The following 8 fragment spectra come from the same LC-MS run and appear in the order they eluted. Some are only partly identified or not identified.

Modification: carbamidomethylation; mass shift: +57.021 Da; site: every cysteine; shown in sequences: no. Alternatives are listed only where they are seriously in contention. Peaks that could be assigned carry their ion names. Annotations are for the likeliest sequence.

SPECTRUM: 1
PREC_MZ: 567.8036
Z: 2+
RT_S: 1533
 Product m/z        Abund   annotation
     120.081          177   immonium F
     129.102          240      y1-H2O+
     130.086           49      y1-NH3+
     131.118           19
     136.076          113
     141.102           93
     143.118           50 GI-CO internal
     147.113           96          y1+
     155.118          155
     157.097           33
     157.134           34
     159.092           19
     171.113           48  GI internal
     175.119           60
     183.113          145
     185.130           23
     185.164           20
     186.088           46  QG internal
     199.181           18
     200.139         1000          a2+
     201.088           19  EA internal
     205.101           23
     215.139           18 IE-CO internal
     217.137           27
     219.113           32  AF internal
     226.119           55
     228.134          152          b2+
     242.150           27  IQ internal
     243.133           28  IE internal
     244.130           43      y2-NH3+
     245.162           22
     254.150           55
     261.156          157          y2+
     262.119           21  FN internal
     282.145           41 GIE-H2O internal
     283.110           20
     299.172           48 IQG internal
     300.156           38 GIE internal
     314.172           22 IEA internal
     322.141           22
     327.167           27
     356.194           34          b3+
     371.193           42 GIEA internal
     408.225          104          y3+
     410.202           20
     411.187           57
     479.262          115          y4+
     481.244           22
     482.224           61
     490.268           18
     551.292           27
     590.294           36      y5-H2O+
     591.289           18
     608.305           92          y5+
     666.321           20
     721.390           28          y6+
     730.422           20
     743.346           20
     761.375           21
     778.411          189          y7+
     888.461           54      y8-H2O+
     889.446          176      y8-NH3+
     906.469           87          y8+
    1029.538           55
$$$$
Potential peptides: {"NIQGIEAFNK selected as M+1": "confident"}
Cleavages seen: 8 of 9

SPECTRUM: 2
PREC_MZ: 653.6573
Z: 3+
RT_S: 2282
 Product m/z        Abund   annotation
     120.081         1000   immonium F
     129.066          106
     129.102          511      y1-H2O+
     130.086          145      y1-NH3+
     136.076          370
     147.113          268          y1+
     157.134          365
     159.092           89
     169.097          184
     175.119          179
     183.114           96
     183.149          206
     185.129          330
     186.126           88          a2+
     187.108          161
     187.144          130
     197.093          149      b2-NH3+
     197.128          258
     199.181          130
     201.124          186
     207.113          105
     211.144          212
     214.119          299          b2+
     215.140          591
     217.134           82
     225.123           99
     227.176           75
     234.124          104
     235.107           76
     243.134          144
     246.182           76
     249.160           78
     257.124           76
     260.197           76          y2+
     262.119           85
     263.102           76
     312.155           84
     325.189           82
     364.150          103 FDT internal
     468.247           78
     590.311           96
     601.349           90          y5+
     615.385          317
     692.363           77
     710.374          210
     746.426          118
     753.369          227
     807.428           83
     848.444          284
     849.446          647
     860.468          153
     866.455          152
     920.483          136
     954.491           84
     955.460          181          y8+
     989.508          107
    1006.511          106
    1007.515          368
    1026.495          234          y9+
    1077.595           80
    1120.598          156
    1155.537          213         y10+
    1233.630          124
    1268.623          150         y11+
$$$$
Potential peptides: {"VNFDTLLEAGCHFGHLK selected as M+1": "confident"}
Cleavages seen: 8 of 16

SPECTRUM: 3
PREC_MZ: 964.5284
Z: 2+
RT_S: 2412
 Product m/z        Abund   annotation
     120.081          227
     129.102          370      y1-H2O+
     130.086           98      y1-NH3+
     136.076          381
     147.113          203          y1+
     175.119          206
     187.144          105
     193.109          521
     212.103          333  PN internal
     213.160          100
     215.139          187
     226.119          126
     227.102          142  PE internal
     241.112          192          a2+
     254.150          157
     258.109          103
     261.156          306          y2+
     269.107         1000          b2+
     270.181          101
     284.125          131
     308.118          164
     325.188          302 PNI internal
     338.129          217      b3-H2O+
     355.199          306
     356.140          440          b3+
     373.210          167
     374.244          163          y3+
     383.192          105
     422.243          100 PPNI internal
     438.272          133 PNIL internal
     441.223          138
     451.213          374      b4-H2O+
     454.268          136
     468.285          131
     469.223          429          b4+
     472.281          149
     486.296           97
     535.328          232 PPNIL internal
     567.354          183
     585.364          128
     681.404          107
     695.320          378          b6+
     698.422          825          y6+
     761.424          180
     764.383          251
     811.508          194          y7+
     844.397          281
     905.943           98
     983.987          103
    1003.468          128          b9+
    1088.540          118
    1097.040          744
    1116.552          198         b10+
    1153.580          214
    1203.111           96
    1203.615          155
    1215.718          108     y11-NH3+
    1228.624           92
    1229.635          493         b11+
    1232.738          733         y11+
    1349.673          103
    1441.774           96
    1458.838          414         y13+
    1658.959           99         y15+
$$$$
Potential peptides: {"HMSLPEPPNILPNILNK selected as M+1": "confident"}
Cleavages seen: 10 of 16

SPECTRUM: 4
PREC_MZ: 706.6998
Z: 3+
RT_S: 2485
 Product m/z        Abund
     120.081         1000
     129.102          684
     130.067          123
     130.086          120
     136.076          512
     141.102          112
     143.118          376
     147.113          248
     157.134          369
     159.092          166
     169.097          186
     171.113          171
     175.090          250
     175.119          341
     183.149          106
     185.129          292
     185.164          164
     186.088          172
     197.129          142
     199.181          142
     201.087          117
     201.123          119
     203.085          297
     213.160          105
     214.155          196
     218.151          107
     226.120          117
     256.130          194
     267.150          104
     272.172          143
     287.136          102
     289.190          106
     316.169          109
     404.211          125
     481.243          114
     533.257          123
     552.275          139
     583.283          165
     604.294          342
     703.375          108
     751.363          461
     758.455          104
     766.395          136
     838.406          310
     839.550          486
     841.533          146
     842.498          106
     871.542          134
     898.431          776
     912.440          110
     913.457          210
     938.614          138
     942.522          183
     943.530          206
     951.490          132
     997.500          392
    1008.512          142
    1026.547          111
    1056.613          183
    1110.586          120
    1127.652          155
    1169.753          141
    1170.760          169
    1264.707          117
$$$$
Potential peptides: no peptide assigned

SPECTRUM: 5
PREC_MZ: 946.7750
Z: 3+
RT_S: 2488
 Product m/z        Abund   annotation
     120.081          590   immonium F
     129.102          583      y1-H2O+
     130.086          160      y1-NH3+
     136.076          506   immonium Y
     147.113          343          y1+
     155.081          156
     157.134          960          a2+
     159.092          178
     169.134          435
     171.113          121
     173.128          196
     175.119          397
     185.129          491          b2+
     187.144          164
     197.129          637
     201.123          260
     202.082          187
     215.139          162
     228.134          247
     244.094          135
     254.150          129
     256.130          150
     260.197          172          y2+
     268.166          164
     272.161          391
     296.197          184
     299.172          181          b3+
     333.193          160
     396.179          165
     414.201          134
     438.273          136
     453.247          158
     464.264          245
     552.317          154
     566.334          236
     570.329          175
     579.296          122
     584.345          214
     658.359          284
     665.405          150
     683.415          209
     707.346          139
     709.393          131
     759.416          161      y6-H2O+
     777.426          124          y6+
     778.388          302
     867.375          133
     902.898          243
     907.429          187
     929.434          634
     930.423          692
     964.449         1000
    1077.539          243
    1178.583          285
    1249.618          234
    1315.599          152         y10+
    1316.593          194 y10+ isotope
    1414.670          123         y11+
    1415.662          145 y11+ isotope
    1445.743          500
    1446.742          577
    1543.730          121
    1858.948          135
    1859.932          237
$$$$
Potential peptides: {"ALNSDDFATASSLQVEMYDKMEELK selected as M+3": "probable"}
Cleavages seen: 7 of 24

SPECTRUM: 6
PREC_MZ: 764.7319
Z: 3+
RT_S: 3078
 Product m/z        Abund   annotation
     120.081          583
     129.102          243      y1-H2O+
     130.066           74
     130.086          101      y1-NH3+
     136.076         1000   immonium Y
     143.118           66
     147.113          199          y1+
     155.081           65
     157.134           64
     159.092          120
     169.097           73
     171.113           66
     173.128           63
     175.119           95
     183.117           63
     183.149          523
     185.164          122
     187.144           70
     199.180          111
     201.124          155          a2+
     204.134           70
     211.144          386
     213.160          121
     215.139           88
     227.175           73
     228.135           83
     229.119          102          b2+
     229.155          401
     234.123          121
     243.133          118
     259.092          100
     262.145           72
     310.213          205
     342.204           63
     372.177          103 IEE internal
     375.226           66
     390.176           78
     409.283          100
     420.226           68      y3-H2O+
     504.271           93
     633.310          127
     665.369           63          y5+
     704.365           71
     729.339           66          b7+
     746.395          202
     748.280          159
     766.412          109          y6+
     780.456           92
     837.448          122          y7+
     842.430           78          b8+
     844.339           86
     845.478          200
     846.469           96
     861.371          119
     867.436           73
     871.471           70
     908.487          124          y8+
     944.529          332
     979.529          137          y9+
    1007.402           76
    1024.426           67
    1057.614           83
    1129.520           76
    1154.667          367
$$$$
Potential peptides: {"IDDNVTALIEEVAAATVQQYK selected as M+1": "probable"}
Cleavages seen: 9 of 20

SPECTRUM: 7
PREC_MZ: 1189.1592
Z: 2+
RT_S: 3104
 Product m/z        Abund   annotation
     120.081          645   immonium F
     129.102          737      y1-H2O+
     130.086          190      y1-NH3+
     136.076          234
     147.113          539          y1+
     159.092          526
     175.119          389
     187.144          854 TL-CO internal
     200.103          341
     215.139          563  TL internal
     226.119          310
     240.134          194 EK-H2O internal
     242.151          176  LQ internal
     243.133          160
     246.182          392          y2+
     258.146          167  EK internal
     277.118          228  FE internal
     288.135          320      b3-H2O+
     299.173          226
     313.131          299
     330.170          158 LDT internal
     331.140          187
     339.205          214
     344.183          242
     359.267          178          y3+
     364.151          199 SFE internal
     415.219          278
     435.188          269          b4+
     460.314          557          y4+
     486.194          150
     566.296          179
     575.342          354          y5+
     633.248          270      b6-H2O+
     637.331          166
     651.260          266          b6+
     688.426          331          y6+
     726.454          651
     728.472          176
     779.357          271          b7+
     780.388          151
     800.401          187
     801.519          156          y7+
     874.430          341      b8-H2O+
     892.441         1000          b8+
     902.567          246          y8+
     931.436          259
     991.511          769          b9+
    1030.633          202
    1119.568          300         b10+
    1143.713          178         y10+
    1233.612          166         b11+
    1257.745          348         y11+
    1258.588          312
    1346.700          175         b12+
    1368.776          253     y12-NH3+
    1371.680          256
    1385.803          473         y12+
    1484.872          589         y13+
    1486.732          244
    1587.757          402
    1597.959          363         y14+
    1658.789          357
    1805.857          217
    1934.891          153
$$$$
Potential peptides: {"ASFESEKLVQNLQTLLDTLVK selected as M+1": "confident"}
Cleavages seen: 16 of 20

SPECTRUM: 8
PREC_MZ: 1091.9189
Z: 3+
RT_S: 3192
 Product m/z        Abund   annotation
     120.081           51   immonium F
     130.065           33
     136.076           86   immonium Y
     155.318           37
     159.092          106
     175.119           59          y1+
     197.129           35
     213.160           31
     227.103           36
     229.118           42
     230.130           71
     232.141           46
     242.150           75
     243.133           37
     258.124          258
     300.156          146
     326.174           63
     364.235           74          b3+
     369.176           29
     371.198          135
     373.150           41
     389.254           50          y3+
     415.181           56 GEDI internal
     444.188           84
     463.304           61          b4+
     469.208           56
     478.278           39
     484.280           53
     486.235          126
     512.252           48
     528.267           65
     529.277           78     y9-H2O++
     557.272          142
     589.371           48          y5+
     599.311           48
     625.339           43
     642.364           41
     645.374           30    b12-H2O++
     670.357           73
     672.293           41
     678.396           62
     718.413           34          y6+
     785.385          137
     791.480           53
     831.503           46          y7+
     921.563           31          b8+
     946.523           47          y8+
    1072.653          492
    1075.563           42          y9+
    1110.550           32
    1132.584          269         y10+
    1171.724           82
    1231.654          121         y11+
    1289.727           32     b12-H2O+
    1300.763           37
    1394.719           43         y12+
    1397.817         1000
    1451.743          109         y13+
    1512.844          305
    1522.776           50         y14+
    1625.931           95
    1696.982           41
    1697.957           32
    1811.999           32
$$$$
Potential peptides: {"LLHVPFTIVDATVLTEAGYVGEDIESILTR selected as M+2": "possible", "LLHVPFTIVDATVLTEAGYVGEDIESLLTR selected as M+2": "possible"}

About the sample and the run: The sample was digested using trypsin. Spectra were recorded on Q Exactive HF using HCD fragmentation.